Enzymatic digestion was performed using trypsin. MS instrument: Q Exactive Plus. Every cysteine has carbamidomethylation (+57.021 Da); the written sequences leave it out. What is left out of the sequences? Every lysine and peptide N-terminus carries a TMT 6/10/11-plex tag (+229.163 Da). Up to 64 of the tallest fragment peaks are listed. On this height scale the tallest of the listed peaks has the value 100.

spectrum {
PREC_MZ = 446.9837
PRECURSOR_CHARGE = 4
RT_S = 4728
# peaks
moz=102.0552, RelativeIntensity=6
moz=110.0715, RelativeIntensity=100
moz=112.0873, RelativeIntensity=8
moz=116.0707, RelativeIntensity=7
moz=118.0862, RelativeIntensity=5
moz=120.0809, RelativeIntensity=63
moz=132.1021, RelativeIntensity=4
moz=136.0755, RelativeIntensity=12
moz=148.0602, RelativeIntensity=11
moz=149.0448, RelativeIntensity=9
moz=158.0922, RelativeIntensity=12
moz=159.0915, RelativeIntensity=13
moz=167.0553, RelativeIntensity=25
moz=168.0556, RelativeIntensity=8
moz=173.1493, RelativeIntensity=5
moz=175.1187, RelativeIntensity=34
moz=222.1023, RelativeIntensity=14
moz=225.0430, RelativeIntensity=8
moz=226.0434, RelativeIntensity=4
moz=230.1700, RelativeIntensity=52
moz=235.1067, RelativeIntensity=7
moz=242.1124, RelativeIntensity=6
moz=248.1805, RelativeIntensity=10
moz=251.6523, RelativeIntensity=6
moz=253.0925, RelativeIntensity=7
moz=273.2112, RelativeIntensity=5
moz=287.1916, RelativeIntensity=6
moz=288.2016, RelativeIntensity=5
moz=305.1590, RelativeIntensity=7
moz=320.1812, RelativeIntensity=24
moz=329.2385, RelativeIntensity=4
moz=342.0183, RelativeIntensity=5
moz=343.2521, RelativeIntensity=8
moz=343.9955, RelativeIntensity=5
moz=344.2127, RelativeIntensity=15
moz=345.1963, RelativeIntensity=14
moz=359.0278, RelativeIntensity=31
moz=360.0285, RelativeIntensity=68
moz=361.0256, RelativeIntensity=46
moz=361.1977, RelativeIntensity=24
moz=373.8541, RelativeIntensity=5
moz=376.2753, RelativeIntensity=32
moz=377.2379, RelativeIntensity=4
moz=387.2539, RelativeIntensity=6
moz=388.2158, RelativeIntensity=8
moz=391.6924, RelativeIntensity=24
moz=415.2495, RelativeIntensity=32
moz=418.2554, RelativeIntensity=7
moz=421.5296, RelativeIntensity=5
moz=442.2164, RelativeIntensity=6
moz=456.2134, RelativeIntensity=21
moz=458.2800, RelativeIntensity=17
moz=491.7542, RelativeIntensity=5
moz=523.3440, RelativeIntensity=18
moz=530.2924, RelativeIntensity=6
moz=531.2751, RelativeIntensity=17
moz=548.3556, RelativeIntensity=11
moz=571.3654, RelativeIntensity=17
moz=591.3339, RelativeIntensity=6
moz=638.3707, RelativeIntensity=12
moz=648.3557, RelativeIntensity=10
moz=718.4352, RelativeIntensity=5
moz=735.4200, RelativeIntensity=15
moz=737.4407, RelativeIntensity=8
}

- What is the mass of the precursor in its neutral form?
  1783.906 Da, where the mass equals 4 times (m/z − 1.00728).

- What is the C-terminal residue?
  K, that is, lysine.

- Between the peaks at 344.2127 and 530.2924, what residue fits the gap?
  A gap of 186.0797 fits tryptophan (W), residue mass 186.0793.

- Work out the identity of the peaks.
  y1 = 376.2753, y2 = 523.3440, y3 = 638.3707, y4^2 = 388.2158, b1 = 344.2127, b2 = 530.2924, b4^2 = 391.6924, b5^2 = 456.2134, b8^3 = 421.5296, E immonium = 102.0552, H immonium = 110.0715, F immonium = 120.0809, W immonium = 159.0915, whole tag = 230.1700

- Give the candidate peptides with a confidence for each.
  NWHDEVHDFK [0.99]

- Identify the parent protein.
  Cysteine-rich secretory protein 3 (CRISP3, O19010), residues 115 to 124; number of other genes with the same peptide: 1.